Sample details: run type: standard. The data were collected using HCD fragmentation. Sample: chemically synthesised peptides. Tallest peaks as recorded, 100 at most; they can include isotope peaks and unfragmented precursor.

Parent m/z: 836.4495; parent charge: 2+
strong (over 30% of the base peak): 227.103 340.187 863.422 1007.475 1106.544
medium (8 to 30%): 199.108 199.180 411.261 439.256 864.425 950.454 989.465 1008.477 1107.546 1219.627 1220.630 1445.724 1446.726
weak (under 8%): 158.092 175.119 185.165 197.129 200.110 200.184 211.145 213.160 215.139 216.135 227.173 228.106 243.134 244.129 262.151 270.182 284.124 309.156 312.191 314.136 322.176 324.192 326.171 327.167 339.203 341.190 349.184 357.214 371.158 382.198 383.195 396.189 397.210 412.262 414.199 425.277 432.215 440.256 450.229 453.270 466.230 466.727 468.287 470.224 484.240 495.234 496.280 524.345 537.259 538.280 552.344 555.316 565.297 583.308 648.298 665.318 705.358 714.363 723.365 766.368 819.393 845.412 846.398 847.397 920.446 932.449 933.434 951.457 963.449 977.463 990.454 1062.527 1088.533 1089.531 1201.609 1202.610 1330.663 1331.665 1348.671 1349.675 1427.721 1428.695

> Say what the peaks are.
158.092	y1-NH3
175.119	y1
185.165	internal-LV-CO
199.108	internal-PT
199.180	a2
200.110	internal-PT isotope
200.184	a2 isotope
211.145	internal-IP
213.160	internal-LV
215.139	internal-EL-CO
227.103	internal-PE
227.173	b2
228.106	internal-PE isotope
243.134	internal-EL
244.129	internal-VGS
262.151	y2
270.182	internal-LVG
309.156	internal-PTQ-H2O
322.176	internal-IPE-H2O
327.167	internal-PTQ
340.187	internal-IPE
341.190	internal-IPE isotope
349.184	y3
357.214	internal-LVGS
414.199	internal-SPTQ
425.277	a4
432.215	y8(2+)
439.256	internal-PELV
440.256	internal-PELV isotope
450.229	y4
453.270	b4
466.727	y9-H2O(2+)
495.234	y10-H2O(2+)
496.280	internal-PELVG
537.259	y5
583.308	internal-PELVGS
648.298	y6-NH3
665.318	y6
714.363	y14-H2O(2+)
723.365	y14(2+)
766.368	y7
845.412	y8-H2O
846.398	y8-NH3
847.397	y8-NH3 isotope
863.422	y8
864.425	y8 isotope
932.449	y9-H2O
933.434	y9-NH3
950.454	y9
951.457	y9 isotope
989.465	y10-H2O
990.454	y10-NH3
1007.475	y10
1008.477	y10 isotope
1088.533	y11-H2O
1089.531	y11-H2O isotope
1106.544	y11
1107.546	y11 isotope
1201.609	y12-H2O
1202.610	y12-H2O isotope
1219.627	y12
1220.630	y12 isotope
1330.663	y13-H2O
1331.665	y13-H2O isotope
1348.671	y13
1349.675	y13 isotope
1427.721	y14-H2O
1428.695	y14-NH3
1445.724	y14
1446.726	y14 isotope

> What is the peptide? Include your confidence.
- IIPELVGSPTQSTSSR, 0.99